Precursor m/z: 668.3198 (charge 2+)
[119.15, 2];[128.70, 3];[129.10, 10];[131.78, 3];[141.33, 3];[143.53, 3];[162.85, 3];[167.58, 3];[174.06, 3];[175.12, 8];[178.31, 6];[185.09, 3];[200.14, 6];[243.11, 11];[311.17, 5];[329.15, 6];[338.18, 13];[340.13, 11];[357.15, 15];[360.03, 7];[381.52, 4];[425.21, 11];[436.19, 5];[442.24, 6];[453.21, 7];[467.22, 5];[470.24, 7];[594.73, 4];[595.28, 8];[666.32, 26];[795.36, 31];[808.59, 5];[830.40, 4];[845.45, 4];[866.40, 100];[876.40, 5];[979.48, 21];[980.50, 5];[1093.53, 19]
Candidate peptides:
  GGQNIAEAQEYR: 99%
PTMs: none; Formula: C55H86N18O21; Monoisotopic mass: 1334.6215 Da; Precursor error: +2.7 ppm; Share of listed intensity explained: 72%; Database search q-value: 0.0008; Measured neutral mass: 1334.625 Da; Residues whose order the peaks leave open: G1-Q3
Peak labels: 175.12 y1 | 243.11 b3 | 329.15 a4 | 338.18 y2 | 340.13 b4-NH3 | 357.15 b4 | 453.21 b5-NH3 | 467.22 y3 | 470.24 b5 | 595.28 y4 | 666.32 y5 | 795.36 y6 | 866.40 y7 | 979.48 y8 | 1093.53 y9

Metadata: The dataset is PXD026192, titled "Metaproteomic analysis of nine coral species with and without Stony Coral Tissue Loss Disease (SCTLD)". The protease here was trypsin. Run on Orbitrap Fusion Lumos.